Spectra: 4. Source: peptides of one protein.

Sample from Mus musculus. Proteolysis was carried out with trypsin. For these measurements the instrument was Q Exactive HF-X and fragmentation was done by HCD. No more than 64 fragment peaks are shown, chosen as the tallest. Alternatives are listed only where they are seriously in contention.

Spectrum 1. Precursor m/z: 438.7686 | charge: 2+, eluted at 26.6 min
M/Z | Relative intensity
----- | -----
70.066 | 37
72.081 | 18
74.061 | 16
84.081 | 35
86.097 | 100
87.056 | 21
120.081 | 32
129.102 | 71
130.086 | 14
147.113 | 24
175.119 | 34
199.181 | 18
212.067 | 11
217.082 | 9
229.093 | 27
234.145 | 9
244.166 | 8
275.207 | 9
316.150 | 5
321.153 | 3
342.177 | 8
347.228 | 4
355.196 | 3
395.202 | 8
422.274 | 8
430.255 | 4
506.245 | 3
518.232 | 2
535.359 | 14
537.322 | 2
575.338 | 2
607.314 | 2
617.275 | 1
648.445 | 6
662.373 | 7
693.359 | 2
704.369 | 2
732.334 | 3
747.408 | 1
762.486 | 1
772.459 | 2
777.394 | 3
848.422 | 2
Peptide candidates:
1. NNILFKK, 99%
What each peak is:
y1: 147.11
y2: 275.21
y3: 422.27
y4: 535.36
y5: 648.45
y6: 762.49
b2: 229.09
b3: 342.18
y1-H2O: 129.10
y1-NH3: 130.09
b2-NH3: 212.07
a1: 87.06
p-NH3++: 430.26
immonium K-NH3: 84.08
immonium L/I: 86.10
immonium F: 120.08

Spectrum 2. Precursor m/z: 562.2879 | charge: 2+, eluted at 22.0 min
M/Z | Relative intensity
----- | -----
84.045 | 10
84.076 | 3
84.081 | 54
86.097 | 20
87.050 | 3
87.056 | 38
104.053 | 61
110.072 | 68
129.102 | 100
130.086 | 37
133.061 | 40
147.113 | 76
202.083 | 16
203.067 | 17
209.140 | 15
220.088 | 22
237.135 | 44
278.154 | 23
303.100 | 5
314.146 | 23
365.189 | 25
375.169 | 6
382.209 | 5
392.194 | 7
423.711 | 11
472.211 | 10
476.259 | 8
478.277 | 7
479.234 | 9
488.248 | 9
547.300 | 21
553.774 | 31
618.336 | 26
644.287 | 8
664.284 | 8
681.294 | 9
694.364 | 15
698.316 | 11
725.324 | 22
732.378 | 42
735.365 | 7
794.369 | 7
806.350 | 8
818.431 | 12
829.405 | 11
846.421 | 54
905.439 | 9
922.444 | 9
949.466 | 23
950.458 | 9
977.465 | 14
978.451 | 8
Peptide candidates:
1. RYGVAANNMK, 99%
What each peak is:
y1: 147.11
y2: 278.15
y3: 392.19
b4: 476.26
b5: 547.30
b6: 618.34
b7: 732.38
b8: 846.42
b8++: 423.71
b9: 977.47
y1-H2O: 129.10
y1-NH3: 130.09
y3-NH3: 375.17
b8-NH3: 829.41
a8: 818.43
a9: 949.47
p-NH3++: 553.77
immonium K-NH3: 84.08
immonium N: 87.06
immonium M: 104.05

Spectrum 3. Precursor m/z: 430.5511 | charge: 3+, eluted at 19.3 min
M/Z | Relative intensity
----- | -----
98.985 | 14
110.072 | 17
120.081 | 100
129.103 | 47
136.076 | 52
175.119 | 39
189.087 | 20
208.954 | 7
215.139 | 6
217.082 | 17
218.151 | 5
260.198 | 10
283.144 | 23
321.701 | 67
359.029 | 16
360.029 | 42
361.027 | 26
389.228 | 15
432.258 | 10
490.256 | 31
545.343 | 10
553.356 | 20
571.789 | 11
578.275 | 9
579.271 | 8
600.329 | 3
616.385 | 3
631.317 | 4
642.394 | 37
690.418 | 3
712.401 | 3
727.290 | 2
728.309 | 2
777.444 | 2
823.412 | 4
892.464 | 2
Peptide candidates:
1. FYSDSHHLKR, 99%
What each peak is:
y1: 175.12
y4: 553.36
y5: 690.42
y6: 777.44
y6++: 389.23
y8++: 490.26
y9++: 571.79
a2: 283.14
immonium H: 110.07
immonium F: 120.08
immonium Y: 136.08

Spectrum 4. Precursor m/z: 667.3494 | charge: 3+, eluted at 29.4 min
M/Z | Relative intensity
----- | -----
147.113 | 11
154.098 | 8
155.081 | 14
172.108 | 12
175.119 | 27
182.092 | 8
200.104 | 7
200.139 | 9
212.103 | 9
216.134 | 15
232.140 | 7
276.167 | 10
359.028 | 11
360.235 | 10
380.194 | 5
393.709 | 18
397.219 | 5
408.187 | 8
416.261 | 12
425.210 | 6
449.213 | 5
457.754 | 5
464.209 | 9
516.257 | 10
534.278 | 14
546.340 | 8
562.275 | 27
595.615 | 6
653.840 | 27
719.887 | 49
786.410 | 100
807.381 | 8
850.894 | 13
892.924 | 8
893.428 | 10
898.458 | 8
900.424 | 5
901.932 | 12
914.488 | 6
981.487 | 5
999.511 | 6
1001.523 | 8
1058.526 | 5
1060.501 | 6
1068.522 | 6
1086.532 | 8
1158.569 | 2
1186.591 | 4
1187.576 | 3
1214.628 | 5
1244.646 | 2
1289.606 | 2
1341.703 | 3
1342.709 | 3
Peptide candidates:
1. GGPNVHPPAATSKPSADQIR, 99%
What each peak is:
y1: 175.12
y3: 416.26
y7: 786.41
y7++: 393.71
y8++: 457.75
y9: 1001.52
y12: 1244.65
y13: 1341.70
y14++: 719.89
b3: 212.10
b5: 425.21
b6: 562.28
b10: 898.46
b11: 999.51
b12: 1086.53
b13: 1214.63
b5-NH3: 408.19
b11-H2O: 981.49
b12-H2O: 1068.52
a5: 397.22
a6: 534.28
GP internal: 155.08
SK internal: 216.13
y13 isotope: 1342.71

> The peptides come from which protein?
PHD finger protein 3 (Phf3, B2RQG2).